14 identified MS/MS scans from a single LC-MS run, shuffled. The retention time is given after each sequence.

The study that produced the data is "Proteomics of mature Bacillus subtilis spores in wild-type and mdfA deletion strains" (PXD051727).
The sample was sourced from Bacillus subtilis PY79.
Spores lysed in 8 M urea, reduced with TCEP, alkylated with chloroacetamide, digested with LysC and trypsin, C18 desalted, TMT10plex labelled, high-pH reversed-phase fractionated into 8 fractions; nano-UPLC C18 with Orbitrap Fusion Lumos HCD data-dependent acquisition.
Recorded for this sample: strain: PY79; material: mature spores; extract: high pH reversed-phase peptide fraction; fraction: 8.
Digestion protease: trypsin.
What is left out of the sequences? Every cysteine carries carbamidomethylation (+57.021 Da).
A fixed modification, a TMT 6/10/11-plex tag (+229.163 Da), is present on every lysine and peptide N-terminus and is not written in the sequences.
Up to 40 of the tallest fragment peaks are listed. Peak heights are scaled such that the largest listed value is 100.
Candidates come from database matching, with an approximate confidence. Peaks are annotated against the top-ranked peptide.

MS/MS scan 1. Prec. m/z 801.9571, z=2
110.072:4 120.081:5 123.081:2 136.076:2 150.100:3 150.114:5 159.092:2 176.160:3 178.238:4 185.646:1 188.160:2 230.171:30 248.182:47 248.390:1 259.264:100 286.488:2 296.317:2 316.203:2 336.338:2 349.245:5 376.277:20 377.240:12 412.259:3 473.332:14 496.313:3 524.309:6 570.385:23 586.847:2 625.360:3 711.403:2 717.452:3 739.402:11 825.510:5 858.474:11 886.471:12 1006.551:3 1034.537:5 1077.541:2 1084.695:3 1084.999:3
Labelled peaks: 120.081 F immonium, 230.171 cleaved tag, 349.245 a(1)+, 376.277 y(1)+, 377.240 b(1)+, 473.332 y(2)+, 496.313 a(2)+, 524.309 b(2)+, 570.385 y(3)+, 625.360 b(3)+, 711.403 a(4)+, 717.452 y(4)+, 739.402 b(4)+, 858.474 a(5)+, 886.471 b(5)+
Putative IDs:
#1 FFTNFFPPK: very high, 99%
Recorded at 96.4 min

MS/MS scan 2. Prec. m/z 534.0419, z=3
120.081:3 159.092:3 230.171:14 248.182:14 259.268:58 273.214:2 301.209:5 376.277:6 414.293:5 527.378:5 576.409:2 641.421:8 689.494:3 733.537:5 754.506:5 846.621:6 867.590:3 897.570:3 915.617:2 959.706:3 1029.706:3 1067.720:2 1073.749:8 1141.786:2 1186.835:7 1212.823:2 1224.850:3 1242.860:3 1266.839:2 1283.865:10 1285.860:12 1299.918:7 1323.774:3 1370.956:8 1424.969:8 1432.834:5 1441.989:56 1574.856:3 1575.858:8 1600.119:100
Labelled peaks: 230.171 cleaved tag, 273.214 a(1)+, 301.209 b(1)+, 376.277 y(1)+, 414.293 b(2)+, 527.378 b(3)+, 641.421 b(4)+, 733.537 y(2)+, 754.506 b(5)+, 846.621 y(3)+, 867.590 b(6)+, 959.706 y(4)+, 1073.749 y(5)+, 1186.835 y(6)+, 1224.850 b(7)+, 1299.918 y(7)+, 1600.119 precursor+
Putative IDs:
#1 ALLNIIKK: very high, 99%
Recorded at 71.5 min

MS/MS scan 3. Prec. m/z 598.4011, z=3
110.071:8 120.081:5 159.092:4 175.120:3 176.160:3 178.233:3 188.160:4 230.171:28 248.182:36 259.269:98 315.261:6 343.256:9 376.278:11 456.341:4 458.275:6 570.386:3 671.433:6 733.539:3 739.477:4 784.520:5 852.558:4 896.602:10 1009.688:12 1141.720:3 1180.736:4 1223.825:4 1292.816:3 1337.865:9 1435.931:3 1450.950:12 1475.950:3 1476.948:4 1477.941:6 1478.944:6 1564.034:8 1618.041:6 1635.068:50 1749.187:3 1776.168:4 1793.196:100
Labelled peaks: 230.171 cleaved tag, 315.261 a(1)+, 343.256 b(1)+, 376.278 y(1)+, 456.341 b(2)+, 570.386 b(3)+, 671.433 b(4)+, 733.539 y(2)+, 784.520 b(5)+, 896.602 y(3)+, 1009.688 y(4)+, 1223.825 y(6)+, 1337.865 y(7)+, 1450.950 y(8)+, 1793.196 precursor+
Putative IDs:
#1 LINTILYKK: very high, 99%
Recorded at 75.3 min

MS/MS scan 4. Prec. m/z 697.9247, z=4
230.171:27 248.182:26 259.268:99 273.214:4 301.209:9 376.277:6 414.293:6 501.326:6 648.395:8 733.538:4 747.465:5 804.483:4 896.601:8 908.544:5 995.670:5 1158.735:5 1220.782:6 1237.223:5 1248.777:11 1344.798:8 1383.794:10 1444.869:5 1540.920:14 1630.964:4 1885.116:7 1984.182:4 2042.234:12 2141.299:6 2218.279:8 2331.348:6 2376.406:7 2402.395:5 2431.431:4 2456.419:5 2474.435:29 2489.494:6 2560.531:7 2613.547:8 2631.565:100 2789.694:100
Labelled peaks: 230.171 cleaved tag, 273.214 a(1)+, 301.209 b(1)+, 376.277 y(1)+, 414.293 b(2)+, 501.326 b(3)+, 648.395 b(4)+, 733.538 y(2)+, 747.465 b(5)+, 804.483 b(6)+, 896.601 y(3)+, 995.670 y(4)+, 1158.735 y(5)+, 1220.782 a(8)+, 1248.777 b(8)+, 1344.798 y(7)+, 1540.920 y(9)+, 1630.964 b(12)+, 2042.234 y(12)+, 2141.299 y(13)+
Putative IDs:
#1 AISFVGSKPVGEYVYKK: very high, 99%
Recorded at 67.3 min

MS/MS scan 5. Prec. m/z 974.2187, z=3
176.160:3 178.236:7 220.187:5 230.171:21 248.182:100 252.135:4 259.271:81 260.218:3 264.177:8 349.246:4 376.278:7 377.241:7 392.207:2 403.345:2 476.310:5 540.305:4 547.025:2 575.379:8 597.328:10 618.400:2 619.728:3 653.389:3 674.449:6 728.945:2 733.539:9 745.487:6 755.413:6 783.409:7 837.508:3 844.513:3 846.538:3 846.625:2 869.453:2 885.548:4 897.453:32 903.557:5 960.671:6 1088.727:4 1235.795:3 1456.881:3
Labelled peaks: 230.171 cleaved tag, 349.246 a(1)+, 376.278 y(1)+, 377.241 b(1)+, 540.305 b(2)+, 597.328 b(3)+, 618.400 y(6)++, 733.539 y(2)+, 755.413 a(4)+, 783.409 b(4)+, 846.625 y(3)+, 869.453 a(5)+, 897.453 b(5)+, 960.671 y(4)+, 1088.727 y(5)+, 1235.795 y(6)+
Putative IDs:
#1 FYGWNPATLSVGYFQNIKK: very high, 99%
Recorded at 99.8 min

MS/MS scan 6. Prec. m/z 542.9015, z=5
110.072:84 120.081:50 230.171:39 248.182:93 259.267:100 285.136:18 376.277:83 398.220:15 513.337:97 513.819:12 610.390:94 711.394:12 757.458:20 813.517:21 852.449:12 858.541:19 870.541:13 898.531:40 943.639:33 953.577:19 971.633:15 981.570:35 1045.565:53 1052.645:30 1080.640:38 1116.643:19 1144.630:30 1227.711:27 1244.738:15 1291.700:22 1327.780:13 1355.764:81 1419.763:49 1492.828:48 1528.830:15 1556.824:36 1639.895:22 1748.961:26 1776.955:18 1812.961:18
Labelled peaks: 110.072 H immonium, 120.081 F immonium, 230.171 cleaved tag, 285.136 HF internal, 376.277 y(1)+, 398.220 FHL internal, 513.337 y(2)+, 610.390 y(3)+, 711.394 b(4)-NH3+, 757.458 y(4)+, 852.449 b(12)++, 870.541 y(5)+, 898.531 b(6)+, 981.570 b(7)-CH4SO+, 1045.565 b(7)+, 1080.640 b(8)-CH4SO+, 1116.643 a(8)+, 1144.630 b(8)+, 1227.711 b(9)-CH4SO+, 1291.700 b(9)+, 1355.764 b(10)-CH4SO+, 1419.763 b(10)+, 1492.828 b(11)-CH4SO+, 1528.830 a(11)+, 1556.824 b(11)+, 1639.895 b(12)-CH4SO+, 1748.961 y(12)-CH4SO+, 1776.955 b(13)-CH4SO+, 1812.961 y(12)+
Putative IDs:
#1 VRENIGM[+15.9949]VFQHFHLFPHK: very high, 99%
Recorded at 76.0 min

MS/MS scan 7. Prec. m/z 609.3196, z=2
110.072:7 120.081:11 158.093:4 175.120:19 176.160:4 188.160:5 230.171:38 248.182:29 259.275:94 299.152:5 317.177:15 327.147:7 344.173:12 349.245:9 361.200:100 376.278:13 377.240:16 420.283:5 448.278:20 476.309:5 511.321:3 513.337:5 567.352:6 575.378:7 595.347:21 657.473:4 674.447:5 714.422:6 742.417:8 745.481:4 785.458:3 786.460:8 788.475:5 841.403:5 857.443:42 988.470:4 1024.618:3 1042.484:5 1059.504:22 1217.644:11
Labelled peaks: 120.081 F immonium, 158.093 y(1)-NH3+, 175.120 y(1)+, 230.171 cleaved tag, 344.173 y(2)-NH3+, 349.245 a(1)+, 361.200 y(2)+, 377.240 b(1)+, 420.283 a(2)+, 448.278 b(2)+, 567.352 a(3)+, 595.347 b(3)+, 714.422 a(4)+, 742.417 b(4)+, 841.403 y(6)+, 857.443 b(5)+, 1217.644 precursor+
Putative IDs:
#1 FAFFDWR: very high, 99%
Recorded at 94.4 min

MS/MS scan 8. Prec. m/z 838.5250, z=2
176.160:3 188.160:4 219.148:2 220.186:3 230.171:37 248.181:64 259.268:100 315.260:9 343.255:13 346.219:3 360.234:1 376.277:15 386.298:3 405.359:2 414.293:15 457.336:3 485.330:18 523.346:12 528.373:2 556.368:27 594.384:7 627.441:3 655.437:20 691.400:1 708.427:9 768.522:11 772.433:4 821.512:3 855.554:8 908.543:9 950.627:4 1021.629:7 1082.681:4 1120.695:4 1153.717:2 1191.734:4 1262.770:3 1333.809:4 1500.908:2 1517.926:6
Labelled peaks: 230.171 cleaved tag, 315.260 a(1)+, 343.255 b(1)+, 376.277 y(1)+, 386.298 a(2)+, 414.293 b(2)+, 457.336 a(3)+, 485.330 b(3)+, 523.346 y(2)+, 528.373 a(4)+, 556.368 b(4)+, 594.384 y(3)+, 627.441 a(5)+, 655.437 b(5)+, 691.400 y(4)-NH3+, 708.427 y(4)+, 768.522 b(6)+, 821.512 y(5)+, 855.554 b(7)+, 908.543 y(6)+, 950.627 b(8)-H2O+, 1021.629 y(7)+, 1082.681 b(9)+, 1120.695 y(8)+, 1153.717 b(10)+, 1191.734 y(9)+, 1262.770 y(10)+, 1333.809 y(11)+
Putative IDs:
#1 LAAAVLSINAFK: very high, 99%
Recorded at 95.7 min

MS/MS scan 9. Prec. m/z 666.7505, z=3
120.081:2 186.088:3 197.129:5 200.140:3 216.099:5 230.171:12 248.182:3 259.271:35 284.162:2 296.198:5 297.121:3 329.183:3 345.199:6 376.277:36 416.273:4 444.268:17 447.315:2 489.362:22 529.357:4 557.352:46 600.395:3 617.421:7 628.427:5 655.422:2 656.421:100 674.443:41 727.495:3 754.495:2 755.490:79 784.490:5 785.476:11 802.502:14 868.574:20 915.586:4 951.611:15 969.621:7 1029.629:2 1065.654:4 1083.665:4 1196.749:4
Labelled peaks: 186.088 QG internal, 216.099 TN internal, 230.171 cleaved tag, 329.183 LTN internal, 345.199 b(1)+, 376.277 y(1)+, 416.273 a(2)+, 444.268 b(2)+, 489.362 y(2)+, 529.357 a(3)+, 557.352 b(3)+, 600.395 y(3)-NH3+, 617.421 y(3)+, 628.427 a(4)+, 656.421 b(4)+, 674.443 y(4)+, 727.495 a(5)+, 755.490 b(5)+, 785.476 y(5)-NH3+, 802.502 y(5)+, 868.574 b(6)+, 915.586 y(6)+, 951.611 b(7)-H2O+, 969.621 b(7)+, 1029.629 y(7)+, 1065.654 b(8)-H2O+, 1083.665 b(8)+, 1196.749 b(9)+
Putative IDs:
#1 DVIVVLTNLQGQIK: very high, 99%
Recorded at 97.8 min

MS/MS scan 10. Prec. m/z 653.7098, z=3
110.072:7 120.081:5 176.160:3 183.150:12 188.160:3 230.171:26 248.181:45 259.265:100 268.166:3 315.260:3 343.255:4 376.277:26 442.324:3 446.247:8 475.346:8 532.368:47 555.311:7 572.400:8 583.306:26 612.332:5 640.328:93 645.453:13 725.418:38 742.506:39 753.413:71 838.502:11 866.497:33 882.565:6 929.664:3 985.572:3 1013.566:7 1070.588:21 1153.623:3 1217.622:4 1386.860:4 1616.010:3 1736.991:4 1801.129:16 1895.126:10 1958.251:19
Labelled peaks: 110.072 H immonium, 120.081 F immonium, 230.171 cleaved tag, 268.166 PIG internal, 376.277 y(1)+, 446.247 b(2)+, 475.346 y(2)+, 532.368 y(3)+, 555.311 a(3)+, 583.306 b(3)+, 612.332 a(4)+, 640.328 b(4)+, 645.453 y(4)+, 725.418 a(5)+, 742.506 y(5)+, 753.413 b(5)+, 838.502 a(6)+, 866.497 b(6)+, 882.565 y(7)-CH4SO+, 985.572 a(7)+, 1013.566 b(7)+, 1070.588 b(8)+, 1153.623 b(9)-CH4SO+, 1217.622 b(9)+
Putative IDs:
#1 SEHGLLFGM[+15.9949]PIGVK: very high, 99%
Further peaks fit a co-eluting peptide: LVCVTNLKPVK, 3+, precursor 653.42. Ions: 442.324 b(2)+, 572.400 y(3)+, 929.664 y(4)+, 1386.860 b(8)+, 1616.010 y(10)+
Recorded at 65.9 min

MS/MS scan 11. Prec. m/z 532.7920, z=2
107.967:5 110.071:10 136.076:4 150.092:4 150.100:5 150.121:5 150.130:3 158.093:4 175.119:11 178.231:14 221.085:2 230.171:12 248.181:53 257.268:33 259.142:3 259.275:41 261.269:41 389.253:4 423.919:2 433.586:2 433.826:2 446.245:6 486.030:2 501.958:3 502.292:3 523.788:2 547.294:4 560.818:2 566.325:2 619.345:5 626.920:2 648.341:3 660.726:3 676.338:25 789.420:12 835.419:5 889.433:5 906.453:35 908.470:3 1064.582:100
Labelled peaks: 158.093 y(1)-NH3+, 175.119 y(1)+, 230.171 cleaved tag, 259.142 y(2)-NH3+, 389.253 y(3)+, 446.245 b(2)+, 523.788 precursor-H2O++, 547.294 b(3)+, 619.345 y(5)+, 648.341 a(4)+, 676.338 b(4)+, 789.420 b(5)+, 1064.582 precursor+
Putative IDs:
#1 SETELTR: very high, 99%
Recorded at 20.0 min

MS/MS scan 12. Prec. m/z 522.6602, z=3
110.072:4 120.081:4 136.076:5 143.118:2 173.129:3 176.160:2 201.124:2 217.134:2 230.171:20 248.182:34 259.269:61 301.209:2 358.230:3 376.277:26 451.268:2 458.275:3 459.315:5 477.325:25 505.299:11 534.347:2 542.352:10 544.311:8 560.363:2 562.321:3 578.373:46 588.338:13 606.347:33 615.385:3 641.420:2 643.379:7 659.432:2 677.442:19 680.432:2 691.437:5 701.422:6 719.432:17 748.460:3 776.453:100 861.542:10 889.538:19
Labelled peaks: 120.081 F immonium, 173.129 VT-CO internal, 201.124 VT internal, 230.171 cleaved tag, 301.209 b(1)+, 358.230 b(2)+, 376.277 y(1)+, 459.315 y(2)-H2O+, 477.325 y(2)+, 505.299 b(3)+, 560.363 y(3)-H2O+, 578.373 y(3)+, 588.338 b(4)-H2O+, 606.347 b(4)+, 659.432 y(4)-H2O+, 677.442 y(4)+, 691.437 a(5)+, 701.422 b(5)-H2O+, 719.432 b(5)+, 748.460 a(6)+, 776.453 b(6)+, 861.542 a(7)+, 889.538 b(7)+
Putative IDs:
#1 AGFTLGIVTTK: very high, 99%
Recorded at 74.5 min

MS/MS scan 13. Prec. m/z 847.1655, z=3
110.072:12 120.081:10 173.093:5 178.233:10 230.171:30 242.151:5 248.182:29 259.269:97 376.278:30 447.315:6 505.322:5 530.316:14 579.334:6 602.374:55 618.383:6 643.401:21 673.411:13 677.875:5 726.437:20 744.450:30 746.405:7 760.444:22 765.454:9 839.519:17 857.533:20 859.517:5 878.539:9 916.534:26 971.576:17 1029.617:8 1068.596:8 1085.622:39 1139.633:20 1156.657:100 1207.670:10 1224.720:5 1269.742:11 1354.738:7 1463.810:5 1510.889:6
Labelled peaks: 230.171 cleaved tag, 242.151 QI internal, 376.278 y(1)+, 505.322 y(2)+, 530.316 b(3)+, 602.374 y(3)+, 643.401 b(4)+, 673.411 y(4)+, 726.437 b(5)-H2O+, 744.450 b(5)+, 760.444 y(5)+, 839.519 b(6)-H2O+, 857.533 b(6)+, 859.517 y(6)+, 916.534 y(7)+, 971.576 b(7)+, 1029.617 y(8)+, 1068.596 b(8)-NH3+, 1085.622 b(8)+, 1139.633 b(9)-NH3+, 1156.657 b(9)+, 1269.742 b(10)+, 1510.889 b(12)+
Putative IDs:
#1 ATQITLNNALQLIGVSAPEK: very high, 99%
Recorded at 103.5 min

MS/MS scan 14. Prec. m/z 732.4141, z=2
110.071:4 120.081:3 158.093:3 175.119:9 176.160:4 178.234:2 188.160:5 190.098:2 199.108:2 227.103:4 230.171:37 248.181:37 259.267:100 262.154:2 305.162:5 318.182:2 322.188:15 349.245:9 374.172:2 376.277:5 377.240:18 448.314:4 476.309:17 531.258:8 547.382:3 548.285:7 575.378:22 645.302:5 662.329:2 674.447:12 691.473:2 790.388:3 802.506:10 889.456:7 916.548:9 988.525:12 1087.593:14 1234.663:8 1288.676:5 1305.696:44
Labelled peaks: 120.081 F immonium, 158.093 y(1)-NH3+, 175.119 y(1)+, 199.108 PE-CO internal, 227.103 PE internal, 230.171 cleaved tag, 305.162 y(2)-NH3+, 322.188 y(2)+, 349.245 a(1)+, 374.172 PEF internal, 377.240 b(1)+, 448.314 a(2)+, 476.309 b(2)+, 531.258 y(4)-NH3+, 547.382 a(3)+, 548.285 y(4)+, 575.378 b(3)+, 645.302 y(5)-NH3+, 662.329 y(5)+, 674.447 b(4)+, 790.388 y(6)+, 802.506 b(5)+, 889.456 y(7)+, 916.548 b(6)+, 988.525 y(8)+, 1087.593 y(9)+
Putative IDs:
#1 FVVVQNPEFR: very high, 99%
Recorded at 64.2 min